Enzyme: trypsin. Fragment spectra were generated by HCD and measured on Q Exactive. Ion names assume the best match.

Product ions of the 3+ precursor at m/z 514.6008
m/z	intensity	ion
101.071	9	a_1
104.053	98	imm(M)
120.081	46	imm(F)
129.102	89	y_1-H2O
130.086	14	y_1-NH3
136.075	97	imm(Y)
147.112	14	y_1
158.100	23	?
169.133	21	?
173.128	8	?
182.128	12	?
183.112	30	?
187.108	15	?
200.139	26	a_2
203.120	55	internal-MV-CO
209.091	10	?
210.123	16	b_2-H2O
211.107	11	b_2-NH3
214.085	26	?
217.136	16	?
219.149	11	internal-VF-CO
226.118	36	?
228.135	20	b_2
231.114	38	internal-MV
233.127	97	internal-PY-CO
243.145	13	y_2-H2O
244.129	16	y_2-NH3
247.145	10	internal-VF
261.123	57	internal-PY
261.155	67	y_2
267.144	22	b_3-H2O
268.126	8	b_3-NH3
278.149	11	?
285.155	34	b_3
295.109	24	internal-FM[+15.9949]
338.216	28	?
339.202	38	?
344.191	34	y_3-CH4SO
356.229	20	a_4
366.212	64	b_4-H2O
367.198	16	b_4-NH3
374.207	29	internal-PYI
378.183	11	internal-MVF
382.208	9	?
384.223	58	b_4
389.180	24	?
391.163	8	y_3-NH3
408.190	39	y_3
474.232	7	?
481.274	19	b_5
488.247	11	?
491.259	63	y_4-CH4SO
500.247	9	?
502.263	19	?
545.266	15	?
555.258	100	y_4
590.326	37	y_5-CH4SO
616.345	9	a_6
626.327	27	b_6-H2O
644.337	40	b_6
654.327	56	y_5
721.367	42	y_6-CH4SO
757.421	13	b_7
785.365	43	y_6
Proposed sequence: QVGVPYIMVFM[+15.9949]NK
Estimated confidence: very strong, 99%
Also possible: -
PTMs: oxidation on M11 | Chemical formula: C71H112N16O18S2 | Theoretical neutral mass: 1540.7782 Da | Mass error: +1.5 ppm | Explained intensity: 81% | Bond coverage: 11 of 12 | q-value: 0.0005 | Neutral mass: 1540.781 Da | Order not fixed by the main ion series: Q1-V2